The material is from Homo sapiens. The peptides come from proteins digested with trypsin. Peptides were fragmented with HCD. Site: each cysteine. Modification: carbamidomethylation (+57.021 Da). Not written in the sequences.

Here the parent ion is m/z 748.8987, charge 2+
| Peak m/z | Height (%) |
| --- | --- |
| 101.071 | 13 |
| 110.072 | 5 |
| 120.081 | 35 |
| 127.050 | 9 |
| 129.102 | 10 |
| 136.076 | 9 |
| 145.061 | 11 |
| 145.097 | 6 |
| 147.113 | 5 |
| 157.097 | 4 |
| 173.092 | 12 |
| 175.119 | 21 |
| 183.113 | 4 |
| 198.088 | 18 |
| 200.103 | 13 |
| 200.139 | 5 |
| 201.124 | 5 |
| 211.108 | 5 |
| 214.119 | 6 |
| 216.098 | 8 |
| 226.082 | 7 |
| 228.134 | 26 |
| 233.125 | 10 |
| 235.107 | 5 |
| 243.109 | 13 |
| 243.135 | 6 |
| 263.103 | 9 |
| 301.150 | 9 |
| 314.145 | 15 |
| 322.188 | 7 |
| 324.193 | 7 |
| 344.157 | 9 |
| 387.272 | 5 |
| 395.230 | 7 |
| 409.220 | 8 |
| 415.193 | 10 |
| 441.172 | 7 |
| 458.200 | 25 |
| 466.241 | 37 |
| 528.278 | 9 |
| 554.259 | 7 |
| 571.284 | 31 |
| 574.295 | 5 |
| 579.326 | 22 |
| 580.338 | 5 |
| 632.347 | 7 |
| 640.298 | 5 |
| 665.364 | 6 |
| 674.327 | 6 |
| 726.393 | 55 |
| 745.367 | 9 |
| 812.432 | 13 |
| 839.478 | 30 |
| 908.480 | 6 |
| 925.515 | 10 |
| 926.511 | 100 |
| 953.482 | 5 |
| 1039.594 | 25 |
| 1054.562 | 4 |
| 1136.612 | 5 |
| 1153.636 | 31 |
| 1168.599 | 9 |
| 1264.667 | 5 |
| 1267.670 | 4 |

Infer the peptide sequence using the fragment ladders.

The precursor at m/z 748.8987 with charge 2+ has a neutral mass of 1495.783 Da.

y series read C-terminus first; origin at water plus a proton (19.018):
y1 175.119: +156.101 = R
y2 322.188: +147.069 = F
y3 409.220: +87.032 = S
y4 466.241: +57.021 = G
y5 579.326: +113.085 = L/I
y6 726.393: +147.067 = F
y7 839.478: +113.085 = L/I
y8 926.511: +87.033 = S
y9 1039.594: +113.083 = L/I
y10 1153.636: +114.042 = N
From the last y ion to the whole peptide (MH+): 343.15 = an unresolved gap

b series from the N-terminal end, starting value H+ (1.007):
b? 145.061: +144.054 = a gap (could be G + S, in either order)
b? 216.098: +71.037 = A
b? 344.157: +128.059 = Q
b? 458.200: +114.043 = N
b? 571.284: +113.084 = L/I

Partial sequence: <144.054>AQNLSLFLGSFR. Each L may be isoleucine.

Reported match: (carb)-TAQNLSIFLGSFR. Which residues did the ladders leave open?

- (carb)-T: calculated 144.053, observed 144.054
Whole peptide: calculated 1495.778 Da, measured 1495.783.

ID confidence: firm
Fragment assignments: imm. Q = 101.071 | imm. F = 120.081 | b1 = 145.061 | y1 = 175.119 | LS-H2O internal = 183.113 | b2-H2O = 198.088 | AQ internal = 200.103 | NL-CO internal = 200.139 | LS internal = 201.124 | b2 = 216.098 | NL internal = 228.134 | SF internal = 235.107 | QN internal = 243.109 | AQN internal = 314.145 | y2 = 322.188 | b3 = 344.157 | y3 = 409.220 | b4-NH3 = 441.172 | b4 = 458.200 | y4 = 466.241 | b5-NH3 = 554.259 | b5 = 571.284 | y5 = 579.326 | y11-H2O²⁺ = 632.347 | y6 = 726.393 | y7 = 839.478 | y8 = 926.511 | y9 = 1039.594 | y10-NH3 = 1136.612 | y10 = 1153.636 | y11-NH3 = 1264.667